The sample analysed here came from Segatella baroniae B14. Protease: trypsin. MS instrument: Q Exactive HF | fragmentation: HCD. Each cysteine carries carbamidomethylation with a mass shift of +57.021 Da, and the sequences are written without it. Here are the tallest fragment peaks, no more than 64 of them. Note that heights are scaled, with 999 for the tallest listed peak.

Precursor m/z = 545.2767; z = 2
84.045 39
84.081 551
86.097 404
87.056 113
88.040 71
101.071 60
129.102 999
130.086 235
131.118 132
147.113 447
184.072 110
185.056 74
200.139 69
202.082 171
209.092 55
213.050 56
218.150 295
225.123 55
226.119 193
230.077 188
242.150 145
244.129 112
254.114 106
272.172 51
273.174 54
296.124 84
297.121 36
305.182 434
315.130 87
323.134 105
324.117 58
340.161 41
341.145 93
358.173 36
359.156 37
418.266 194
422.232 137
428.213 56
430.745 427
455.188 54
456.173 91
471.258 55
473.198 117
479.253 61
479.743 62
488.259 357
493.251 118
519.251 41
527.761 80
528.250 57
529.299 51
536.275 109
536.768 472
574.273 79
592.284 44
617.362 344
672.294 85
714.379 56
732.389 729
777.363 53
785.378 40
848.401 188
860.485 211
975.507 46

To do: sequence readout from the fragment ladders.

The precursor's neutral mass is 1088.539 Da, given m/z 545.2767 and charge 2+.

y series, read from the C-terminus, starting from water plus a proton (19.018):
y1 147.113: +128.095 = K
y2 218.150: +71.037 = A
y3 305.182: +87.032 = S
y4 418.266: +113.084 = L/I
y6 617.362: +199.096 = a gap that could be A + Q
y7 732.389: +115.027 = D
y8 860.485: +128.096 = K
y9 975.507: +115.022 = D
How far from the last y ion to MH+? 114.04 = N

The b ladder begins at 1.007 (a proton) and is read from the N-terminus:
b2 230.077: +229.070 = a gap that could be D + N
b3 358.173: +128.096 = K
b4 473.198: +115.025 = D
b6 672.294: +199.096 = a gap that could be A + Q
b7 785.378: +113.084 = L/I
What is left from the last b ion to MH+ less water: 286.16 = a gap (residues unknown)

These singly charged ions give only part of the sequence: NDKD[gap 199.096]LSAK. I and L are not distinguished.

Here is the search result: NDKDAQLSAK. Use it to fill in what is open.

AQ accounts for the 199.096 gap (calc. 199.096).
Calculated mass 1088.546 Da; observed 1088.539 Da.

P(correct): 99%
Interpreted peaks: 129.10 (y1-H2O), 732.39 (y7), 84.08 (K-NH3 immonium), 536.77 (parent-NH3^2), 147.11 (y1), 305.18 (y3), 430.75 (y8^2), 86.10 (L/I immonium), 488.26 (y9^2), 617.36 (y6), 218.15 (y2), 130.09 (y1-NH3), 860.49 (y8), 418.27 (y4), 230.08 (b2), 202.08 (a2), 242.15 (int(QL)), 422.23 (y8-NH3^2), 473.20 (b4), 87.06 (a1), 244.13 (int(DK)), 536.28 (parent-H2O^2), 341.15 (b3-NH3), 456.17 (b4-NH3), 315.13 (int(DAQ)), 672.29 (b6), 88.04 (D immonium), 200.14 (y2-H2O), 479.74 (y9-NH3^2), 479.25 (y9-H2O^2), 101.07 (Q immonium), 428.21 (int(DAQL)), 213.05 (b2-NH3), 714.38 (y7-H2O), 455.19 (b4-H2O), 529.30 (y5-NH3), 975.51 (y9), 340.16 (b3-H2O), 785.38 (b7), 84.05 (Q-NH3 immonium), 359.16 (int(DKD)), 358.17 (b3)